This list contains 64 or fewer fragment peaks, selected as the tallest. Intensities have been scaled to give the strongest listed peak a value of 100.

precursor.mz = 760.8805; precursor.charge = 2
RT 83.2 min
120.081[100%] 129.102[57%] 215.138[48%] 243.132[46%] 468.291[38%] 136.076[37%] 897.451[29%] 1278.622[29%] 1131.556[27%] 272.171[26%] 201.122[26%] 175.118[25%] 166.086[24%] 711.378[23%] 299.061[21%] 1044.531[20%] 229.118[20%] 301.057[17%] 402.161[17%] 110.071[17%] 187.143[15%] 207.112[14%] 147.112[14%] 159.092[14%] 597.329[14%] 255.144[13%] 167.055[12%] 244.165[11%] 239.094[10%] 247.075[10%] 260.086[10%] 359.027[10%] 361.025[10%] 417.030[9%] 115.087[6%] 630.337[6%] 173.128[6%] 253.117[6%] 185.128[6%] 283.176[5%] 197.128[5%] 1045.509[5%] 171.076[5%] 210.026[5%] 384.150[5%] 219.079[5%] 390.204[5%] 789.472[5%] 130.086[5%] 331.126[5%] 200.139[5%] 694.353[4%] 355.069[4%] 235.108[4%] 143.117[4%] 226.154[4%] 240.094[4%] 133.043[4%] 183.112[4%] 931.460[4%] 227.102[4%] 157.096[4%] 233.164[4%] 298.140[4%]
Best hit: LEFSFWNEPVPR
Match probability: 0.99
Alternative assignments: none found
PTMs: none; Precursor mass error: +0.3 ppm; Explained intensity: 51%; From protein: Protein NipSnap homolog 2 (NIPSNAP2, O75323); Position in protein: 170-181
Peaks accounted for: 175.12 -> y1, 272.17 -> y2, 468.29 -> y4, 597.33 -> y5, 711.38 -> y6, 897.45 -> y7, 1044.53 -> y8, 1131.56 -> y9, 1278.62 -> y10, 243.13 -> b2, 390.20 -> b3, 255.14 -> y2-NH3, 694.35 -> y6-NH3, 215.14 -> a2, 197.13 -> internal-PV, 207.11 -> internal-FS-CO, 227.10 -> internal-EP, 235.11 -> internal-FS, 120.08 -> immonium F, 159.09 -> immonium W

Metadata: The sample was sourced from Homo sapiens. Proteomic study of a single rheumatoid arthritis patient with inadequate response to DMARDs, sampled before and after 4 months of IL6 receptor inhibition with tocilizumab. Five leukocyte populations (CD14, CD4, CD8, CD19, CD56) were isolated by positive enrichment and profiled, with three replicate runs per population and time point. Fragmentation = HCD.